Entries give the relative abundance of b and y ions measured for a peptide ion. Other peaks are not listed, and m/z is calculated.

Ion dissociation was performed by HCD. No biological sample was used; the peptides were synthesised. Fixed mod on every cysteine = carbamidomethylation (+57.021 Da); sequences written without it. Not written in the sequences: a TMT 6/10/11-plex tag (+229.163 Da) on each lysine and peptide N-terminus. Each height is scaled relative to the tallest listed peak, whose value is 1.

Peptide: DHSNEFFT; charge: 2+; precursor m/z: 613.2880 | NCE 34
120.066 : 0.01 (y1)
267.134 : 0.06 (y2)
342.169 : 0.28 (b4^2)
345.197 : 0.05 (b1)
406.690 : 1.00 (b5^2)
480.225 : 0.25 (b6^2)
482.256 : 0.11 (b2)
553.759 : 0.01 (b7^2)
569.288 : 0.06 (b3)
683.331 : 0.06 (b4)
812.374 : 0.17 (b5)
959.442 : 0.07 (b6)

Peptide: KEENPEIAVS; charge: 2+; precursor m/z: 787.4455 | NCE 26
205.118 : 0.01 (y2)
528.808 : 0.02 (b5^2)
593.329 : 0.31 (b6^2)
615.335 : 0.02 (y6)
649.871 : 0.52 (b7^2)
685.390 : 1.00 (b8^2)
734.924 : 0.73 (b9^2)
845.513 : 0.02 (b3)
959.556 : 0.07 (b4)
1185.652 : 0.04 (b6)
1298.736 : 0.03 (b7)
1369.773 : 0.02 (b8)

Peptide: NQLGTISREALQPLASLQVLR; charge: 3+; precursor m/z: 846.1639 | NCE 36
175.119 : 0.50 (y1)
344.213 : 0.25 (b1)
472.272 : 0.25 (b2)
550.325 : 0.12 (b8^2)
585.356 : 0.25 (b3)
650.365 : 0.12 (b10^2)
706.907 : 0.25 (b11^2)
715.446 : 0.12 (y6)
743.425 : 0.12 (b5)
770.936 : 0.88 (b12^2)
786.483 : 0.25 (y7)
856.509 : 0.12 (b6)
876.004 : 0.12 (b14^2)
911.523 : 0.25 (b15^2)
955.039 : 0.25 (b16^2)
976.568 : 0.38 (y18^2)
996.620 : 1.00 (y9)
1011.581 : 0.12 (b17^2)
1033.110 : 0.25 (y19^2)
1075.610 : 0.38 (b18^2)
1097.139 : 0.25 (y20^2)
1124.679 : 0.25 (y10)
1125.144 : 0.12 (b19^2)
1181.686 : 0.25 (b20^2)
1308.800 : 0.12 (y12)

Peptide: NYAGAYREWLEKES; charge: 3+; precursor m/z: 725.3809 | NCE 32
344.213 : 0.65 (b1)
507.276 : 0.42 (b2)
513.272 : 0.73 (b7^2)
577.793 : 0.50 (b8^2)
578.314 : 0.54 (b3)
592.350 : 0.88 (y3)
635.335 : 0.38 (b4)
653.354 : 0.19 (y8^2)
670.833 : 0.23 (b9^2)
706.372 : 1.00 (b5)
721.393 : 0.92 (y4)
727.375 : 0.19 (b10^2)
734.885 : 0.12 (y9^2)
770.404 : 0.08 (y10^2)
791.896 : 0.69 (b11^2)
798.915 : 0.38 (y11^2)
869.435 : 0.38 (b6)
915.965 : 0.81 (y13^2)
1020.556 : 0.58 (y6)
1025.537 : 0.08 (b7)
1149.599 : 0.38 (y7)
1582.785 : 0.04 (b11)

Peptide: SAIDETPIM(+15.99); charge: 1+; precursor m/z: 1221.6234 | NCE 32
166.053 : 0.04 (y1)
279.137 : 0.02 (y2)
317.202 : 0.09 (b1)
376.190 : 0.14 (y3)
388.239 : 0.24 (b2)
477.238 : 0.03 (y4)
501.323 : 0.25 (b3)
616.350 : 0.87 (b4)
745.393 : 0.81 (b5)
846.441 : 1.00 (b6)
943.493 : 0.07 (b7)
1056.578 : 0.18 (b8)

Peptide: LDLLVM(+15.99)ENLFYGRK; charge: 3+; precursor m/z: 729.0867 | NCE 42
266.692 : 0.02 (y2^2)
295.203 : 0.04 (y3^2)
343.254 : 0.26 (b1)
376.276 : 0.41 (y1)
376.734 : 0.05 (y4^2)
450.269 : 0.06 (y5^2)
458.281 : 1.00 (b2)
506.811 : 0.04 (y6^2)
563.832 : 0.18 (y7^2)
571.365 : 0.56 (b3)
589.398 : 0.07 (y3)
628.353 : 0.09 (y8^2)
684.449 : 0.65 (b4)
752.462 : 0.07 (y4)
783.518 : 0.34 (b5)
899.530 : 0.08 (y5)
930.553 : 0.02 (b6)
1012.614 : 0.04 (y6)
1126.657 : 0.05 (y7)
1255.700 : 0.04 (y8)

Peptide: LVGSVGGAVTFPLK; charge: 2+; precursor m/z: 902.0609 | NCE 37
343.254 : 0.51 (b1)
376.276 : 0.49 (y1)
442.323 : 0.32 (b2)
489.360 : 0.03 (y2)
499.344 : 0.14 (b3)
586.413 : 1.00 (y3)
685.445 : 0.17 (b5)
733.481 : 0.24 (y4)
742.466 : 0.09 (b6)
799.488 : 0.12 (b7)
834.529 : 0.19 (y5)
870.525 : 0.25 (b8)
933.597 : 0.05 (y6)
969.593 : 0.17 (b9)
1004.634 : 0.03 (y7)
1061.656 : 0.04 (y8)
1070.641 : 0.13 (b10)
1118.677 : 0.13 (y9)
1217.709 : 0.10 (b11)
1304.778 : 0.01 (y11)
1361.799 : 0.06 (y12)
1427.846 : 0.01 (b13)
1460.867 : 0.03 (y13)

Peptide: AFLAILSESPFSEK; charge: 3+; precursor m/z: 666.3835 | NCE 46
301.207 : 0.15 (b1)
376.276 : 0.21 (y1)
418.739 : 0.01 (y5^2)
448.276 : 0.30 (b2)
505.318 : 0.11 (y2)
561.360 : 0.50 (b3)
592.350 : 0.31 (y3)
632.397 : 1.00 (b4)
739.419 : 0.16 (y4)
745.481 : 0.35 (b5)
836.472 : 0.13 (y5)
858.565 : 0.05 (b6)
923.504 : 0.03 (y6)
945.597 : 0.02 (b7)